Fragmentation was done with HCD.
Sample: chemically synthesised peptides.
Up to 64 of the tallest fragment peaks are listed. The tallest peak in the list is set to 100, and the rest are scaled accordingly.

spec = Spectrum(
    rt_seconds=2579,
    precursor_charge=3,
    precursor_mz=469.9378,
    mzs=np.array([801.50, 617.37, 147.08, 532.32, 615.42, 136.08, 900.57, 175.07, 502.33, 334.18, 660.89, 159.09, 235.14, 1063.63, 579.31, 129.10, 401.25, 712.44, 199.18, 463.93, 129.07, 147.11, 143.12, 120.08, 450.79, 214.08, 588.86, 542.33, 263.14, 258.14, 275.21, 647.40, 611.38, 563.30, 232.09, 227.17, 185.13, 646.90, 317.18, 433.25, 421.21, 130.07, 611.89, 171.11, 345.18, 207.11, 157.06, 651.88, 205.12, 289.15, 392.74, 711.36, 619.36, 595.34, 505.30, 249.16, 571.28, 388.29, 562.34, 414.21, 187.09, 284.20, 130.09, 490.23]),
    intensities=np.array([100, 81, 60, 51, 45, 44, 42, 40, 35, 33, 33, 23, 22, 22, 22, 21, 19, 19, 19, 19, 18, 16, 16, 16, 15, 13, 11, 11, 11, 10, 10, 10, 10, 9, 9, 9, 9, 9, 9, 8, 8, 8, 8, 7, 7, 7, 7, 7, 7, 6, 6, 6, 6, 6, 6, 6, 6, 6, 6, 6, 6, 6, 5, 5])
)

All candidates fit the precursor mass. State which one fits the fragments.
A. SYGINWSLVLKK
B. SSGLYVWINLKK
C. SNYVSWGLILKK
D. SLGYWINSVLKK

Answer B: SSGLYVWINLKK. Matches (b and y ions) = 5 for A, 17 for B, 4 for C and 6 for D.

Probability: 99%
Assignments:
mz,ion
147.11,y(1)
275.21,y(2)
388.29,y(3)
502.33,y(4)
615.42,y(5)
801.50,y(6)
401.25,y(6)++
900.57,y(7)
450.79,y(7)++
1063.63,y(8)
532.32,y(8)++
588.86,y(9)++
617.37,y(10)++
660.89,y(11)++
175.07,b(2)
232.09,b(3)
345.18,b(4)
129.10,y(1)-H2O
130.09,y(1)-NH3
392.74,y(6)-NH3++
651.88,y(11)-H2O++
157.06,b(2)-H2O
214.08,b(3)-H2O
490.23,b(5)-H2O
147.08,a(2)
317.18,a(4)
463.93,p-H2O+++
143.12,internal GL-CO
171.11,internal GL
235.14,internal YV-CO
258.14,internal SGL
263.14,internal YV
334.18,internal GLY
414.21,internal WIN
421.21,internal SGLY
433.25,internal GLYV
136.08,immonium Y
159.09,immonium W